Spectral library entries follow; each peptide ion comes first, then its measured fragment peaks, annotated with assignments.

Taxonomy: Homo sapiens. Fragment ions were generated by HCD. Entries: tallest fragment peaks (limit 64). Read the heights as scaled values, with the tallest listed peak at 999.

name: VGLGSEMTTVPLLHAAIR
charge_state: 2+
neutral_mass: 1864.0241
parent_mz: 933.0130
masses: [110.071, 129.102, 136.075, 147.112, 159.091, 169.133, 175.118, 183.148, 185.164, 201.122, 213.158, 213.991, 215.138, 216.096, 237.068, 255.018, 255.988, 268.164, 271.012, 285.118, 288.038, 289.023, 300.118, 303.128, 359.239, 380.191, 398.201, 416.211, 430.276, 443.073, 497.272, 498.267, 511.285, 515.281, 567.337, 610.355, 636.338, 680.411, 727.431, 749.416, 768.425, 779.365, 784.444, 798.932, 820.451, 840.400, 858.400, 873.531, 878.432, 883.979, 890.552, 989.624, 1016.575, 1045.557, 1076.582, 1090.675, 1094.588, 1191.716, 1246.704, 1322.750, 1451.787, 1595.854, 1596.837, 1765.959]
heights: [53, 47, 142, 27, 44, 28, 57, 27, 44, 26, 46, 27, 26, 50, 26, 300, 78, 45, 41, 76, 152, 26, 26, 56, 40, 45, 181, 99, 72, 48, 142, 47, 49, 88, 135, 81, 78, 60, 26, 26, 53, 62, 26, 42, 63, 27, 27, 40, 86, 62, 999, 178, 406, 43, 26, 168, 94, 216, 44, 138, 67, 76, 65, 49]
ann: ["imm(H)", "a(2)", null, null, null, null, "y(1)", null, null, "int. TV", null, null, null, null, null, null, null, null, null, null, null, null, null, null, "y(3)", null, null, null, "y(4)", null, null, null, null, null, "y(5)", null, null, "y(6)", null, null, null, null, null, null, null, null, "b(9)-H2O", "y(8)-NH3", null, null, "y(8)", "y(9)", null, null, null, "y(10)", null, "y(11)", null, "y(12)", "y(13)", "y(15)", null, "y(17)"]
Est. probability: 0.99

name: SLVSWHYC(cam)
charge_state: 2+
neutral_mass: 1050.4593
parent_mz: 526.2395
masses: [102.056, 104.053, 110.072, 120.081, 128.107, 129.103, 130.066, 134.613, 136.076, 137.104, 137.116, 147.113, 155.127, 157.510, 158.297, 159.092, 159.113, 173.129, 179.049, 183.148, 185.092, 185.128, 185.165, 197.129, 199.181, 201.124, 217.383, 219.150, 222.093, 247.144, 267.115, 272.175, 300.192, 301.129, 302.196, 324.145, 342.112, 346.683, 411.179, 479.173, 482.250, 510.245, 531.253, 532.802, 546.255, 574.243, 605.298, 609.075, 633.172, 633.262, 645.312, 665.247, 673.308, 752.279, 756.394, 805.426, 806.414, 851.354, 852.347, 952.481, 1061.508]
heights: [13, 21, 176, 166, 14, 24, 12, 10, 69, 11, 16, 17, 14, 11, 24, 22, 18, 999, 18, 14, 14, 16, 66, 13, 20, 408, 20, 89, 13, 48, 44, 14, 25, 62, 22, 53, 67, 12, 151, 219, 67, 74, 11, 16, 21, 40, 49, 11, 16, 13, 23, 55, 63, 191, 18, 83, 17, 200, 75, 21, 15]
ann: [null, null, "imm(H)", null, null, null, null, null, "imm(Y)", null, null, null, null, null, null, "imm(W)", null, "a(2)", "y(1)", null, null, null, null, null, null, "b(2)", null, null, null, null, null, null, "b(3)", "int. HY", null, "int. WH", "y(2)", "b(6)-H2O^2", "int. SWH", "y(3)", null, "int. VSWH", null, null, null, "int. SWHY", null, null, null, null, null, "y(4)", null, "y(5)", null, null, null, "y(6)", null, null, null]
Est. probability: 0.99

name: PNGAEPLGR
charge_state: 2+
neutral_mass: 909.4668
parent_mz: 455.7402
masses: [115.087, 120.081, 125.071, 129.103, 147.114, 157.134, 158.093, 166.947, 167.082, 175.119, 183.150, 184.108, 195.076, 197.568, 201.087, 211.144, 212.103, 215.114, 221.643, 232.140, 269.125, 276.703, 293.536, 295.140, 312.166, 323.135, 340.162, 382.247, 412.707, 425.252, 442.278, 446.739, 447.233, 452.178, 469.204, 543.157, 549.039, 553.313, 571.320, 642.358, 656.242, 699.379, 727.277, 778.391, 779.376, 796.403, 813.423, 823.413, 824.399]
heights: [98, 14, 25, 34, 13, 85, 26, 17, 187, 55, 27, 145, 26, 18, 25, 25, 270, 38, 32, 52, 104, 20, 22, 394, 31, 140, 85, 29, 28, 148, 952, 51, 129, 42, 36, 45, 24, 42, 339, 150, 30, 998, 136, 145, 36, 183, 999, 54, 91]
ann: [null, null, null, null, null, null, "y(1)-NH3", null, null, "y(1)", "int. PL-CO", "a(2)", "b(2)-NH3", null, "int. AE", "int. PL", "b(2)", "y(2)-NH3", "y(4)^2", "y(2)", "b(3)", null, null, null, "a(4)", "b(4)-NH3", "b(4)", null, null, "y(4)-NH3", "y(4)", "parent-H2O^2", null, "b(5)-NH3", "b(5)", null, null, "y(5)-H2O", "y(5)", "y(6)", null, "y(7)", null, null, null, "y(8)-NH3", "y(8)", null, null]
Est. probability: 0.99

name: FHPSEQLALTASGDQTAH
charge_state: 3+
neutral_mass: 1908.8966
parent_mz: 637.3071
masses: [136.076, 147.113, 156.077, 159.092, 166.062, 175.119, 179.048, 183.149, 185.128, 187.144, 189.069, 197.128, 211.144, 215.138, 227.114, 242.150, 249.099, 257.139, 267.108, 268.108, 268.167, 285.134, 288.138, 327.239, 328.161, 337.150, 339.200, 377.155, 395.166, 420.204, 439.191, 442.190, 455.723, 463.209, 493.190, 537.766, 538.268, 555.282, 571.245, 626.318, 627.336, 628.265, 629.255, 671.389, 690.252, 715.299, 726.318, 726.865, 727.335, 775.235, 786.335, 829.496, 839.407, 881.528, 887.386, 888.351, 910.441, 985.371, 992.562, 1000.463, 1001.479, 1023.523, 1074.526, 1075.523]
heights: [163, 127, 492, 175, 129, 228, 191, 278, 123, 132, 494, 198, 163, 155, 190, 158, 307, 140, 520, 230, 156, 780, 189, 126, 202, 533, 130, 258, 389, 208, 132, 212, 262, 163, 972, 301, 498, 133, 138, 189, 138, 488, 132, 256, 295, 835, 581, 220, 293, 368, 511, 123, 484, 650, 521, 158, 914, 999, 265, 174, 121, 206, 184, 237]
ann: [null, null, "y(1)", null, null, null, null, null, null, null, null, null, null, null, "y(2)", null, null, "a(2)", null, null, null, "b(2)", null, null, "y(3)", null, null, null, null, "b(7)^2", "y(4)-NH3", "int. PSEQ", "b(8)^2", null, null, null, null, null, "y(5)", null, null, "y(6)", null, null, null, "y(7)", "b(6)", null, null, null, "y(8)", null, "b(7)", null, "y(9)", null, "b(8)", null, null, "y(10)", null, "b(9)", null, null]
Est. probability: 0.99

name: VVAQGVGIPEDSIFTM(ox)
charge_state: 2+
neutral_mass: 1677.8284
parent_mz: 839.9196
masses: [120.080, 166.053, 171.148, 185.091, 199.143, 200.102, 203.102, 227.102, 249.089, 249.122, 256.164, 267.100, 270.180, 299.170, 301.128, 327.201, 342.128, 356.191, 396.157, 398.238, 410.238, 411.149, 414.167, 426.269, 427.264, 429.159, 438.233, 455.259, 509.306, 512.281, 514.249, 524.233, 525.337, 526.295, 527.247, 537.300, 542.243, 554.327, 594.322, 596.374, 611.348, 613.400, 625.364, 640.326, 671.300, 679.410, 689.311, 696.437, 706.421, 707.407, 724.432, 772.346, 790.358, 830.914, 891.406, 937.393, 955.404, 1107.501, 1125.509, 1152.587, 1247.658, 1265.669, 1281.600, 1412.738]
heights: [66, 263, 40, 22, 55, 25, 29, 26, 35, 21, 22, 409, 27, 20, 24, 42, 99, 35, 68, 42, 34, 39, 261, 59, 27, 64, 45, 84, 22, 20, 42, 58, 29, 28, 33, 52, 72, 98, 26, 36, 89, 21, 104, 23, 27, 33, 75, 72, 83, 82, 592, 30, 46, 42, 32, 98, 999, 21, 62, 27, 23, 69, 22, 67]
ann: ["imm(F)", "y(1)", "a(2)", null, "b(2)", "int. AQ", "y(2)-CH4SO", "int. PE", "y(2)-H2O", "int. FT", null, "y(2)", "b(3)", "int. VAQ", null, "int. GVGI", "int. PED", "int. VAQG", "y(3)-H2O", "b(4)", null, null, "y(3)", null, "a(5)", "int. PEDS", "b(5)-NH3", "b(5)", null, null, null, null, null, null, "y(4)", "b(6)-NH3", "int. PEDSI", "b(6)", "b(7)-NH3", null, "b(7)", null, null, null, null, null, "int. PEDSIF", "a(8)", "b(8)-H2O", "b(8)-NH3", "b(8)", null, null, "parent-H2O^2", "y(8)-CH4SO", "y(8)-H2O", "y(8)", "y(10)-H2O", "y(10)", "b(12)", "b(13)-H2O", "b(13)", "y(12)", "b(14)"]
Est. probability: 0.99

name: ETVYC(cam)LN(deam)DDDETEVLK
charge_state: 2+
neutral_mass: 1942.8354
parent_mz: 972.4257
masses: [136.066, 136.076, 147.113, 175.119, 181.097, 185.093, 195.076, 203.102, 213.087, 231.097, 233.092, 235.144, 246.128, 260.197, 266.150, 274.122, 284.160, 294.145, 312.155, 324.102, 330.166, 346.176, 359.266, 414.274, 423.171, 437.187, 447.221, 465.236, 475.221, 476.217, 488.309, 492.247, 493.231, 494.252, 544.239, 562.244, 589.353, 646.295, 673.196, 718.399, 726.317, 814.897, 820.246, 833.420, 908.545, 919.313, 919.482, 919.989, 948.451, 1032.407, 1063.478, 1093.381, 1161.503, 1178.505, 1192.442, 1273.556, 1291.590, 1293.617, 1338.720, 1434.594, 1451.623, 1577.833, 1614.688, 1713.736]
heights: [32, 365, 88, 35, 138, 28, 45, 31, 474, 230, 26, 90, 149, 144, 30, 29, 71, 152, 655, 232, 252, 41, 70, 31, 70, 36, 30, 41, 112, 35, 46, 35, 39, 31, 46, 28, 93, 31, 27, 100, 90, 31, 71, 127, 227, 84, 42, 73, 169, 37, 210, 33, 42, 999, 35, 62, 690, 132, 40, 90, 393, 76, 279, 31]
ann: [null, "imm(Y)", "y(1)", null, null, null, null, "a(2)", "b(2)-H2O", "b(2)", null, null, "int. C(cam)L-CO", "y(2)", null, "int. C(cam)L", null, null, "b(3)-H2O", "int. YC(cam)", "b(3)", null, "y(3)", null, "int. VYC(cam)", "int. YC(cam)L", null, "a(4)", "b(4)-H2O", null, "y(4)", null, "b(4)", null, null, null, "y(5)", "y(11)^2", null, "y(6)", "y(12)^2", null, null, "y(7)", null, null, null, null, "y(8)", null, "y(9)", null, null, "y(10)", null, null, "y(11)", null, null, "y(12)-NH3", "y(12)", null, "y(13)", "y(14)"]
Est. probability: 0.99